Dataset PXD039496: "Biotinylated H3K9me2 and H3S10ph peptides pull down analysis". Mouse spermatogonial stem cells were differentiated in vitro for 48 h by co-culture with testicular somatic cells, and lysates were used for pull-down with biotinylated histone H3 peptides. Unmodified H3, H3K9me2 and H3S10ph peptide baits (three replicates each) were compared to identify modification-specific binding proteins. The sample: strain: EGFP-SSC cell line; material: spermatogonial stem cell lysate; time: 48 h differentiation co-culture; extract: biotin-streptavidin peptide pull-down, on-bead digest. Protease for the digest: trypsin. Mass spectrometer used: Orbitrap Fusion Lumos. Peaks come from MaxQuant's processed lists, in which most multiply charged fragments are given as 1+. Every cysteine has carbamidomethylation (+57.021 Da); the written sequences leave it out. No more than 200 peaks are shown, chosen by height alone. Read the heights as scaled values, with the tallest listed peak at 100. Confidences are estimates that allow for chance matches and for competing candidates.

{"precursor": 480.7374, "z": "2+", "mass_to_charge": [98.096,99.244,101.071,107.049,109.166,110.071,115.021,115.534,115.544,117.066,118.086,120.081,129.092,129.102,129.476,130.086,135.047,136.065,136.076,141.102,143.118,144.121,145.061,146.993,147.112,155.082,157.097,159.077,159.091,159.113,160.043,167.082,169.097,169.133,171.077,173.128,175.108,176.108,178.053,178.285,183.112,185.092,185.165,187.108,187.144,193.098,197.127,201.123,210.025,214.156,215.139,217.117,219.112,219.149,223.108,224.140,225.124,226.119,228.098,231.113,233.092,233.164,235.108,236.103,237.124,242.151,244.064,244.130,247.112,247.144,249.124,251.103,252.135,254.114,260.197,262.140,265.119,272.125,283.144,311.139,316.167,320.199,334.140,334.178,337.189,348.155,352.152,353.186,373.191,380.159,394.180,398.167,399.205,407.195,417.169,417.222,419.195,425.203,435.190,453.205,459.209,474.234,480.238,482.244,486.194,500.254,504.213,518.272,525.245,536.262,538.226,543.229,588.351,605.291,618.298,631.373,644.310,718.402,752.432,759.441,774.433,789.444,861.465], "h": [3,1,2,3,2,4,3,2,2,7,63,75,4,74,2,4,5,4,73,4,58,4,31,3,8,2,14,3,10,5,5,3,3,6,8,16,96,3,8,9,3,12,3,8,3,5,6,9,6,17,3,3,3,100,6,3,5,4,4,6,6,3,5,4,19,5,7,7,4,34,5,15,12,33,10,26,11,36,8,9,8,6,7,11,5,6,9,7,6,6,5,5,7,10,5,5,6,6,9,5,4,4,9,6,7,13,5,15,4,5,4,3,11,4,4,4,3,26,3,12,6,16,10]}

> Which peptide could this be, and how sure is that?
FVSTTYSGV 99%

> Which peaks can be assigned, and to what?
- y1, 118.086
- immonium F, 120.081
- immonium Y, 136.076
- y2-H2O, 157.097
- y2, 175.108
- a2, 219.149
- y3-H2O, 244.130
- b2, 247.144
- y3, 262.140
- b3-H2O, 316.167
- int(TYS-H2O), 334.140
- b3, 334.178
- int(TYS), 352.152
- y4-H2O, 407.195
- y4, 425.203

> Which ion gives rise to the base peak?
The peak at m/z 219.149 comes from a2, that is, the first 2 residues (FV), charge 1+, minus CO.

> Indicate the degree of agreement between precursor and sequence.
Error +0.2 ppm vs. calculated m/z 480.7373.